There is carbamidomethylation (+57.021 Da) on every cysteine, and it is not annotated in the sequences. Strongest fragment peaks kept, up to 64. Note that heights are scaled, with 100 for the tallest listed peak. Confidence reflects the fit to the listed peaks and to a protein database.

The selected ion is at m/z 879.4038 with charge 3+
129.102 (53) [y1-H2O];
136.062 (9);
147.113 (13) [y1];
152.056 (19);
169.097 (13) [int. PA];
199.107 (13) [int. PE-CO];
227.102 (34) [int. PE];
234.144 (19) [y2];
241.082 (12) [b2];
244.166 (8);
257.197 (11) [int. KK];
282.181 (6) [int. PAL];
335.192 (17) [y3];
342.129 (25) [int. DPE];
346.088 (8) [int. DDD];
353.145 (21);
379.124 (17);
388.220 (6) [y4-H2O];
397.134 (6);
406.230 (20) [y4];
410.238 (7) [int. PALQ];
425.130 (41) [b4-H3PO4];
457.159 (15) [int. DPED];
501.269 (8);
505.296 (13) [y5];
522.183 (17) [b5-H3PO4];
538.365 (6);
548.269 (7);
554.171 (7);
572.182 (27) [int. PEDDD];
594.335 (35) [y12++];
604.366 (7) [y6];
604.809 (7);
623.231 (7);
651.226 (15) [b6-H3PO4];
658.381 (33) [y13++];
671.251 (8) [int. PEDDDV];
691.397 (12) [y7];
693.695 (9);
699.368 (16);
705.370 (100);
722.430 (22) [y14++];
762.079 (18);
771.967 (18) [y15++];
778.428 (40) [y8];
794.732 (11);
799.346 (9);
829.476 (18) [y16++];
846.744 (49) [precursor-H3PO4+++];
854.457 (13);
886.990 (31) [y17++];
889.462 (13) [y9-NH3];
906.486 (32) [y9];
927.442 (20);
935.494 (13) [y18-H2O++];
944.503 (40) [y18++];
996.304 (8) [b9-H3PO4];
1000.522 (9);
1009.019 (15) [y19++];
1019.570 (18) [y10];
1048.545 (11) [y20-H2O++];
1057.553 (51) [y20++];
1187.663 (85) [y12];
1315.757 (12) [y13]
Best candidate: [Gln->pyro-Glu]-QES[Phospho]DPEDDDVKKPALQSSVVATSK
Probability: 99%
Mods: cyclisation to pyroglutamate on the N-terminus and phosphorylation on S3
Formula: C107H175N28O47P
Monoisotopic mass: 2635.1902 Da
Protein's organism: Homo sapiens
Measured neutral mass: 2635.190 Da

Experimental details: The biological source of the sample is Homo sapiens. Recorded for this sample: material: cancer cell line. The proteins underwent trypsin digestion. Instrument | Q Exactive Plus.